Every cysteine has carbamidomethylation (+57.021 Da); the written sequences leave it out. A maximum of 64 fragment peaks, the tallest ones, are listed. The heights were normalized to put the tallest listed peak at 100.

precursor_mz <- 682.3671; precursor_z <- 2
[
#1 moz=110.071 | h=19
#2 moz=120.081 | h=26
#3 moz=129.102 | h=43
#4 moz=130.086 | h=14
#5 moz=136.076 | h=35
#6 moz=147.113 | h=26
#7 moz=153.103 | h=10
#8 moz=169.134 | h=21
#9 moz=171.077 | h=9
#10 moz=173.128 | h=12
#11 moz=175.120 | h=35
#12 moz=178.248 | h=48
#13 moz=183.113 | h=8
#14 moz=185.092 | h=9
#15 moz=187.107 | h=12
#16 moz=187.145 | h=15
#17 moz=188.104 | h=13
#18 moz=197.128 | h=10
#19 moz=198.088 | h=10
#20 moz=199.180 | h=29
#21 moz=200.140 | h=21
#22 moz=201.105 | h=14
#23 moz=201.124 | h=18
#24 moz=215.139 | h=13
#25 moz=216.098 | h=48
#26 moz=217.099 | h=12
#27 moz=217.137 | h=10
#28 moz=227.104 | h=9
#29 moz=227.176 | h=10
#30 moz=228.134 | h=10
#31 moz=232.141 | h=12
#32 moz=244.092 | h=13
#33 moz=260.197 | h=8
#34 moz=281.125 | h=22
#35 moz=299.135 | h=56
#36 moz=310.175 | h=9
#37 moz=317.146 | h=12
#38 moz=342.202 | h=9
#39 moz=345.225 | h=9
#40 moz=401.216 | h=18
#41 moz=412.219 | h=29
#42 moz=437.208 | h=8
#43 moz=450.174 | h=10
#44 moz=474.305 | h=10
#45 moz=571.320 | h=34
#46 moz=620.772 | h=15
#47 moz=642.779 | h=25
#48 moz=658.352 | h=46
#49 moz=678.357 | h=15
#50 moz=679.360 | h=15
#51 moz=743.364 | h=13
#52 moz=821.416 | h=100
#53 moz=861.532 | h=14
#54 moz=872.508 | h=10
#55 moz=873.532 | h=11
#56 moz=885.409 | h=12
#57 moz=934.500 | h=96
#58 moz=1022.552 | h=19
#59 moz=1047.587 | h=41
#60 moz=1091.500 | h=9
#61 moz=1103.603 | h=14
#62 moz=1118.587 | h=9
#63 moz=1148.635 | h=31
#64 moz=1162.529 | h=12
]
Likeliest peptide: NTTILYSPELGR - near certain, 99%
Modifications: none; Molecular formula: C60H98N16O20; Error: +3.9 ppm; Cleavages seen: 9 of 11; Species: Moorella thermoacetica; Measured neutral mass: 1362.720 Da; Peptide ends: one end was not made by the enzyme; Stretches of unproven order: N1-T2, P8-E9
Peak labels:
136.076: Imm-Y
175.120: y1
185.092: internal SP
187.145: internal TI-CO
188.104: a2
197.128: internal TI-H2O
198.088: b2-H2O
199.180: internal IL-CO
215.139: internal TI
216.098: b2
227.104: internal PE
227.176: internal IL
232.141: y2
299.135: b3-H2O
317.146: b3
345.225: y3
412.219: b4-H2O
571.320: y5
658.352: y6
821.416: y7
934.500: y8
1047.587: y9
1148.635: y10

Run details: Organism: Moorella thermoacetica ATCC 39073. Proteins extracted with 1% SDS and 8 M urea, sonicated, trypsin digested, C18 spin column cleanup; EASY-nano-LC 1200 coupled to Orbitrap Fusion Lumos, DDA, label-free. Recorded for this sample: strain: ATCC 39073. The peptides result from digestion with trypsin. Note that the data were acquired on Orbitrap Fusion Lumos with HCD fragmentation.